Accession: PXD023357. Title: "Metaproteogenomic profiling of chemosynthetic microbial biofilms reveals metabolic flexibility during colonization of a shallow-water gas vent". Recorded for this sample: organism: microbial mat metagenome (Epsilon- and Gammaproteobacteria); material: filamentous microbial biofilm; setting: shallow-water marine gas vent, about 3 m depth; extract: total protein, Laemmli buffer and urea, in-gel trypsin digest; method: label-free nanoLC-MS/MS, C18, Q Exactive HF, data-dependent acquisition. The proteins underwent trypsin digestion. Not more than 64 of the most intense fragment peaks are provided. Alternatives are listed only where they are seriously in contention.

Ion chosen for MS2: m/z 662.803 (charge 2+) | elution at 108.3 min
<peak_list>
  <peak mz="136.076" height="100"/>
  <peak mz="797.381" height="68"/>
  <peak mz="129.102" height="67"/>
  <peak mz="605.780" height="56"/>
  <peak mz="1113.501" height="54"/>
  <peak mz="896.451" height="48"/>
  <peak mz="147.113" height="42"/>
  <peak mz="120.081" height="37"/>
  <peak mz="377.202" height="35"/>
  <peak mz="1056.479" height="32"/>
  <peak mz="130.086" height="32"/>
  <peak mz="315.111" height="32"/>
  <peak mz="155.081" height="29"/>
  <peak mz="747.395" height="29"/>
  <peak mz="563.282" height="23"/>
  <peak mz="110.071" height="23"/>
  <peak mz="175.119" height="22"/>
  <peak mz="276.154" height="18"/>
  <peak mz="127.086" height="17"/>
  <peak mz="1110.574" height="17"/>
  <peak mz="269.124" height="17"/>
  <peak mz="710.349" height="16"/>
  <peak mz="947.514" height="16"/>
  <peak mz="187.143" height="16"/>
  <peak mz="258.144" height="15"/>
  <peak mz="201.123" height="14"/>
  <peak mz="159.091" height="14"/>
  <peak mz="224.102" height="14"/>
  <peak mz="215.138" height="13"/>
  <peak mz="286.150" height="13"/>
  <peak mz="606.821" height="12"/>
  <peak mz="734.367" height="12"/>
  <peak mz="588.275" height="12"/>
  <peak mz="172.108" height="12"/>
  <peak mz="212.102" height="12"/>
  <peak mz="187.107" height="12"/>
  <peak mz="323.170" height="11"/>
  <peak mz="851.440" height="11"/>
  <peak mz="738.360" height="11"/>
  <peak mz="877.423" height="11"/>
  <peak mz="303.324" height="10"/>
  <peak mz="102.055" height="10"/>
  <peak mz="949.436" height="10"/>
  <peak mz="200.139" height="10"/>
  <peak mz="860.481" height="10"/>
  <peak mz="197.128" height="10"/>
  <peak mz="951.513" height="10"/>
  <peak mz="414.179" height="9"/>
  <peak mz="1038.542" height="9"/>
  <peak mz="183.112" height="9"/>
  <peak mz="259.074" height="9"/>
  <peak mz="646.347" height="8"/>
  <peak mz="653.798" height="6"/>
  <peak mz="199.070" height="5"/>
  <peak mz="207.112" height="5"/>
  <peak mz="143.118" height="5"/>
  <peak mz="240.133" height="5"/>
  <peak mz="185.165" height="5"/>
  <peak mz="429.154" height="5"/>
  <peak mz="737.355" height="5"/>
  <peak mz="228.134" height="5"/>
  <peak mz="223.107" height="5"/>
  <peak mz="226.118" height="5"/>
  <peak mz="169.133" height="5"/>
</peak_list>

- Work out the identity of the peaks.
  102.055 (immonium E), 120.081 (immonium F), 127.086 (int(GP-CO)), 129.102 (y1-H2O), 130.086 (y1-NH3), 147.113 (y1), 155.081 (int(GP)), 159.091 (immonium W), 187.107 (int(VS)), 212.102 (b3), 258.144 (y2-H2O), 269.124 (b4), 276.154 (y2), 315.111 (int(PGC[+57.0215])), 377.202 (y3), 414.179 (int(PGC[+57.0215]V)), 429.154 (b5), 563.282 (y4), 605.780 (y10 2+), 653.798 (prec-H2O 2+), 710.349 (y5), 797.381 (y6), 896.451 (y7), 1056.479 (y8), 1113.501 (y9)

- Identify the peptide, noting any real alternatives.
  #1 GGPGC[+57.0215]VSFWTEK	99%

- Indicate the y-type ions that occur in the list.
  y1, y2, y3, y4, y5, y6, y7, y8, y9 and y10.

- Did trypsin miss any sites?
  No missed sites.

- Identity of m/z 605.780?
  m/z 605.780 is assigned as y10 2+, that is, the last 10 residues (PGCVSFWTEK), charge 2+.

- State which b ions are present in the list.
  b3, b4 and b5.